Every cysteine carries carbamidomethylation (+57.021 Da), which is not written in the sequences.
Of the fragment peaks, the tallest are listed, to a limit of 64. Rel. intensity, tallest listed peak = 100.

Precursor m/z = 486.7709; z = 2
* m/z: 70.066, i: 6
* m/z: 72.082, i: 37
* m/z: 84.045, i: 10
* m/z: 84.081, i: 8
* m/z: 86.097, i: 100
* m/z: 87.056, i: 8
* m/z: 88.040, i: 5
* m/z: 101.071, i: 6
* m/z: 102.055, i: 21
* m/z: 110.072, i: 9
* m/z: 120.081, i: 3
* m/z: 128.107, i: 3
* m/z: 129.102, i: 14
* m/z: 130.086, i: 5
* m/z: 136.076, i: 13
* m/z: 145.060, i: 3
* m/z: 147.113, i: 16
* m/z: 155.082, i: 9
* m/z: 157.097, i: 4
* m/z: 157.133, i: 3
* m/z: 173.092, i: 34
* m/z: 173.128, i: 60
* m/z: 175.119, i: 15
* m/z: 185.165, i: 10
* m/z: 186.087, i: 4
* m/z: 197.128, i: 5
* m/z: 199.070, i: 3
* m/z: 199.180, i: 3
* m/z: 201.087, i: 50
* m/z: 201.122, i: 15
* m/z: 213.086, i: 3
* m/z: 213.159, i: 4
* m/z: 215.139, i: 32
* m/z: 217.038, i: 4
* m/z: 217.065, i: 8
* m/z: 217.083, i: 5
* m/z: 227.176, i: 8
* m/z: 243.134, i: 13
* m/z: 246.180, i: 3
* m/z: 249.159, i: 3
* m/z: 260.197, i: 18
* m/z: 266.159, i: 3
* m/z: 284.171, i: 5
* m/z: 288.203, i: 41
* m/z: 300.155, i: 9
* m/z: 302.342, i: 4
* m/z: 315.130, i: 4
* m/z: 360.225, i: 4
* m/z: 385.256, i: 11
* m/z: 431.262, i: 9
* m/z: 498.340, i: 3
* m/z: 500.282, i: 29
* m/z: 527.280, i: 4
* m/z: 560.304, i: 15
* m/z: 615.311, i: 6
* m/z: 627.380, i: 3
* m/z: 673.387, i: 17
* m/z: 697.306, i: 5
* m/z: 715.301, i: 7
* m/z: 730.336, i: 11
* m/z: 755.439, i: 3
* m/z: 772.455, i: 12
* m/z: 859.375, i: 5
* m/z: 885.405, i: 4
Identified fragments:
- y_1, 147.113
- y_2, 246.180
- y_3, 360.225
- y_4, 431.262
- y_5, 560.304
- y_6, 673.387
- y_7, 772.455
- b_2, 201.087
- b_3, 300.155
- y_1-H2O, 129.102
- y_1-NH3, 130.086
- a_2, 173.092
- internal EAN, 315.130
- Imm-V, 72.082
- Imm-E-H2O, 84.045
- Imm-K-NH3, 84.081
- Imm-L/I, 86.097
- Imm-N, 87.056
- Imm-E, 102.055
Candidates, best first: {"AEVIEANVK": "99%"}
Modifications: none
Chemical formula: C42H73N11O15
Precursor mass error: -1.6 ppm
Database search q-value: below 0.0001
Observed mass: 971.527 Da
Residues the ladder does not order: A1-E2
Further peaks fit a co-eluting peptide: LEDDPDLR (2+, m/z 486.74): y_1 175.119, b_2 243.134, y_2 288.203, y_4 500.282, y_5 615.311, y_6 730.336, y_7 859.375

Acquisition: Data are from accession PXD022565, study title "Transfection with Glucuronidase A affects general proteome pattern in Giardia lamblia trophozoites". The origin of the sample is Giardia duodenalis assemblage B. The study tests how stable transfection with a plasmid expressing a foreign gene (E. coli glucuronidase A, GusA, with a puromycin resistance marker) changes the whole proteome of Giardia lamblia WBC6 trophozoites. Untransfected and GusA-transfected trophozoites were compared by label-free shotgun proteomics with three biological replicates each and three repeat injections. The sample: strain: WBC6; material: trophozoites; genotype: wild type (untransfected); medium: modified TYI-S-33. Proteolytic enzyme: trypsin. Spectra were recorded on Q Exactive HF using HCD fragmentation.